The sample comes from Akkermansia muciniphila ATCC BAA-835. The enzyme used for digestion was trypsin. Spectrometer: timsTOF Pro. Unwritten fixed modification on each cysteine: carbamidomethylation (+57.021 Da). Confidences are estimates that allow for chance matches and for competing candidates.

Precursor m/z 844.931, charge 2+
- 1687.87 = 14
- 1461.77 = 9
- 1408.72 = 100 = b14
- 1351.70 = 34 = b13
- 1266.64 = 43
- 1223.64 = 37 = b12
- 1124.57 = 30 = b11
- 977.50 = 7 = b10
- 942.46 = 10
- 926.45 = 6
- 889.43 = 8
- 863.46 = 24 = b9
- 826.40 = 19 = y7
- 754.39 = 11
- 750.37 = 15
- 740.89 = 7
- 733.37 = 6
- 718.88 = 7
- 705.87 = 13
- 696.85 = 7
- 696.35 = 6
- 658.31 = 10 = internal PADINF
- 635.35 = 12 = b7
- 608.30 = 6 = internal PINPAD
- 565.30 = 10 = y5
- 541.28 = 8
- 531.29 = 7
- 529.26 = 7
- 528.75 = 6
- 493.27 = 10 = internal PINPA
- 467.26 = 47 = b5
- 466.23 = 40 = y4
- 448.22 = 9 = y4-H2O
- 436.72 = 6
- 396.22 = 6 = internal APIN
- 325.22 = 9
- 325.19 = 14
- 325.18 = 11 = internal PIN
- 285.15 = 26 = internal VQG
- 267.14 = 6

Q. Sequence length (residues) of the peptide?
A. Residues: 16.

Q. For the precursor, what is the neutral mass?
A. Applying (m/z − 1.00728) × 2 yields 1687.847 Da.

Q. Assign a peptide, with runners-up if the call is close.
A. AAPINPADINFVQGVY (confident)

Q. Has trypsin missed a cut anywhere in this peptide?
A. There are none.

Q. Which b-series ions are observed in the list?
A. b5, b7, b9, b10, b11, b12, b13 and b14.